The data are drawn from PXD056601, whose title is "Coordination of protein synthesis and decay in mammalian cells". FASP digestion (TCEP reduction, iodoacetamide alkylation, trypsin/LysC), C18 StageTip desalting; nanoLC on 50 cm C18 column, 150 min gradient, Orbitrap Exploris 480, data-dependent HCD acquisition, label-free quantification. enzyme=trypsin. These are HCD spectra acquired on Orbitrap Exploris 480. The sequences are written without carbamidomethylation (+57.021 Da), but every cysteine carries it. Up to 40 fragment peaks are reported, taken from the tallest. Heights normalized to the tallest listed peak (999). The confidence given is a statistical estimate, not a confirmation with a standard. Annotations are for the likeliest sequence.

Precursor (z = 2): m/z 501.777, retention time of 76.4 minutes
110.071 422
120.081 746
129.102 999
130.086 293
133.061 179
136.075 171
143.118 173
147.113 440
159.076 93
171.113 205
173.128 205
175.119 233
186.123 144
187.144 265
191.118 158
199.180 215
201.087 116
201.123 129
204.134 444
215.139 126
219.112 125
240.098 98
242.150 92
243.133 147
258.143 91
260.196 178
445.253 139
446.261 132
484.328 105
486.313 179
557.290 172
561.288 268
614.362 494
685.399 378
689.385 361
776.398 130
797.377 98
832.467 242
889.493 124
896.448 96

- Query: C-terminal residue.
  It is lysine (K).

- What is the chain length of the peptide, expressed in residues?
  9 residues in total.

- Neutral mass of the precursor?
  1001.539 Da. Working: subtract the proton mass 1.00728 from the m/z, then multiply by 2.

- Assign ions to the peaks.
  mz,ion
147.113,y1 +K
204.134,y2 +G
446.261,y4 +LE
561.288,y5 +D
689.385,y6 +K
889.493,y8 +SL
445.253,y8^2
201.087,b2 +[+42.0106]-AS
557.290,b5 +LKD
129.102,y1-18
130.086,y1-17
186.123,y2-18

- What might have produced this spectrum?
  1. [+42.0106]-ASLKDLEGK [0.99]